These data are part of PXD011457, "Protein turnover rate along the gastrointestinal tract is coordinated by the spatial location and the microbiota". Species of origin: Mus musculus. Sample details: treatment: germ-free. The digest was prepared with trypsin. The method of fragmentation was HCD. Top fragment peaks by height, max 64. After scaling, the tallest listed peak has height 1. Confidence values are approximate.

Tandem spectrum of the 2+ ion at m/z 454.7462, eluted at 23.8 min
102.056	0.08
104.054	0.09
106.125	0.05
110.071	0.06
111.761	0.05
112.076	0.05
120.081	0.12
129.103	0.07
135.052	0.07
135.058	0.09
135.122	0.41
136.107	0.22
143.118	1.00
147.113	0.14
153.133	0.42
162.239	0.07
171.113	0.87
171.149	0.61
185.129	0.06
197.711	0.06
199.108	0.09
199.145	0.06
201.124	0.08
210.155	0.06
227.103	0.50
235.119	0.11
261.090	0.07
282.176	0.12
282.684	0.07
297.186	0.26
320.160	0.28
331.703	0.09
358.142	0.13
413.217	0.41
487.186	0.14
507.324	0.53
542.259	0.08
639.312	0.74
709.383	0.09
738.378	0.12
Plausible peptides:
  AVVPEMEK(+6.02) (99%)
Chemical formula: C33[13C]6H67N9O13S
Monoisotopic mass: 907.4780 Da
Precursor error: -0.2 ppm
Intensity explained: 75%
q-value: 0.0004
Taxon: Mus musculus
Observed mass: 907.478 Da
Fragment annotation: 102.056 [E immonium] | 104.054 [M immonium] | 135.122 [y1-18] | 136.107 [y1-17] | 143.118 [a2] | 153.133 [y1] | 171.113 [b2] | 171.149 [int. VV-28] | 199.108 [int. PE-28] | 199.145 [int. VV] | 227.103 [int. PE] | 261.090 [int. EM] | 282.176 [y2] | 320.160 [y5^2+] | 358.142 [int. PEM] | 413.217 [y3] | 487.186 [int. PEME] | 542.259 [y4] | 639.312 [y5] | 738.378 [y6]